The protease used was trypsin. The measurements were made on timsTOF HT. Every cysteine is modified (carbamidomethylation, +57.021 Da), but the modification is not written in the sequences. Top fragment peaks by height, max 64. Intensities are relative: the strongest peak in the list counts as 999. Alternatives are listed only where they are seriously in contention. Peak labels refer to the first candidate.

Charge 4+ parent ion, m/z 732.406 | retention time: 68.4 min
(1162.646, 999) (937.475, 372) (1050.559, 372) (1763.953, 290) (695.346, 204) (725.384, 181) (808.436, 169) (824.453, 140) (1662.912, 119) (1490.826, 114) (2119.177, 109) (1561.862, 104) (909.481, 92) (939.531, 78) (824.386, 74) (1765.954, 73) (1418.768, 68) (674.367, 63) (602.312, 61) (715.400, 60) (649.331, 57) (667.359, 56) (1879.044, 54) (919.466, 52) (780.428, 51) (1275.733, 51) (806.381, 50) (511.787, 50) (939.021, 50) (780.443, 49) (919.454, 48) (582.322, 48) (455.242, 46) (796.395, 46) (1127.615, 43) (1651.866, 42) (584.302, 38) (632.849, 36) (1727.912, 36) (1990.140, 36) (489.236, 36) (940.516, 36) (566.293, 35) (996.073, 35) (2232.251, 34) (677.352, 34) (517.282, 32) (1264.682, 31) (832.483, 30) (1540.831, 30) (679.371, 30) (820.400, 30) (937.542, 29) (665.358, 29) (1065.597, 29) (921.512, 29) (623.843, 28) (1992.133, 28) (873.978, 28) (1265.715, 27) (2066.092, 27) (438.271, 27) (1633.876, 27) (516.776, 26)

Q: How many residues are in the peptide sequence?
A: 26 residues.

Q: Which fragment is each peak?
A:
y_3	438.271
y_6	725.384
y_7	824.453
y_8	937.542
y_9	1065.597
y_10	1162.646
y_11	1275.733
y_13	1490.826
y_14	1561.862
y_15	1662.912
y_16	1763.953
y_17(2+)	939.021
y_18	1990.140
y_19	2119.177
y_20	2232.251
b_6	695.346
b_7	808.436
b_8	937.475
b_9	1050.559
b_10(2+)	582.322
b_11	1264.682
b_11(2+)	632.849
b_15	1651.866
b_8-H2O	919.466
b_9-H2O(2+)	516.776
b_11-H2O(2+)	623.843
b_12-H2O(2+)	674.367
b_13-H2O	1418.768
b_16-H2O(2+)	873.978
a_7	780.443
a_8	909.481
b_9-H2O(2+) isotope	517.282

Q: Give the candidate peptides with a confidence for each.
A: HKENSVIEIITTASQIPQIVGTEYKK, 0.99

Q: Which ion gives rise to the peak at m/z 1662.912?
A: The m/z 1662.912 peak is y_15, meaning the last 15 residues (TASQIPQIVGTEYKK), charge 1+.